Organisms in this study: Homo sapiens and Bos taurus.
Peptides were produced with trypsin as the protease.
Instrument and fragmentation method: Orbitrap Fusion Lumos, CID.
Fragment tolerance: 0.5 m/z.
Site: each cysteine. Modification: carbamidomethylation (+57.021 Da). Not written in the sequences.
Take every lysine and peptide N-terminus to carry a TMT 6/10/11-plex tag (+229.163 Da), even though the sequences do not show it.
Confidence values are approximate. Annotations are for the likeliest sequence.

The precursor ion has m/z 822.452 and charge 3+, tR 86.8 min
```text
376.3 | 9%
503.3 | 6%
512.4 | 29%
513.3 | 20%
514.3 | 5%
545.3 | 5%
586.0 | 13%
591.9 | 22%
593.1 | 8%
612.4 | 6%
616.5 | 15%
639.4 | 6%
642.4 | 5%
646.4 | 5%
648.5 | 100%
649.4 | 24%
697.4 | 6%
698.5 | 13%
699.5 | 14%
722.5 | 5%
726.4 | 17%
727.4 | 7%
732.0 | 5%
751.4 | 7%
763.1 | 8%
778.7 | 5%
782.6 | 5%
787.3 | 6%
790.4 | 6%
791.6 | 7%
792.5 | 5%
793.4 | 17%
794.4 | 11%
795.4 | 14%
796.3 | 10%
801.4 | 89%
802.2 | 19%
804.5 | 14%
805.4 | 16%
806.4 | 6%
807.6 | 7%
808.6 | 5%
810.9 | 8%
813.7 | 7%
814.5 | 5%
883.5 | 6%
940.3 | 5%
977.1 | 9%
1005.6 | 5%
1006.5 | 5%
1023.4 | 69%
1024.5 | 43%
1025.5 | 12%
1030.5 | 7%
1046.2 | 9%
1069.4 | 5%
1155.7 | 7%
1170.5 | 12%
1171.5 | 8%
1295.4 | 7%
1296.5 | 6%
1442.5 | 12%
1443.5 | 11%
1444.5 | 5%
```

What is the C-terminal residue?
Lysine (K).

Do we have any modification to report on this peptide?
Yes. What should be reported: oxidation on M5.

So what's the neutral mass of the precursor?
Neutral mass: 2464.334 Da; formula: (m/z − 1.00728) × 3.

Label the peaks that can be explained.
[(376.3, "y1"), (512.4, "y7(2+)"), (545.3, "b3"), (586.0, "y8(2+)"), (591.9, "b8(2+)"), (612.4, "y3"), (642.4, "y9(2+)"), (646.4, "b4"), (648.5, "b9(2+)"), (699.5, "y10(2+)"), (726.4, "y4"), (727.4, "y4 iso1"), (793.4, "b5"), (794.4, "b5 iso1"), (940.3, "b6"), (977.1, "b15(2+)"), (1005.6, "y7-18"), (1006.5, "y7-17"), (1023.4, "y7"), (1024.5, "y7 iso1"), (1170.5, "y8"), (1171.5, "y8 iso1"), (1295.4, "b9"), (1296.5, "b9 iso1"), (1442.5, "b10"), (1443.5, "b10 iso1")]

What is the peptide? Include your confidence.
LMATM(+15.99)FQNLFPSINVHK (prob. 95%)

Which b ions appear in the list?
b3, b4, b5, b6, b8, b9, b10 and b15.

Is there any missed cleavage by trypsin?
No.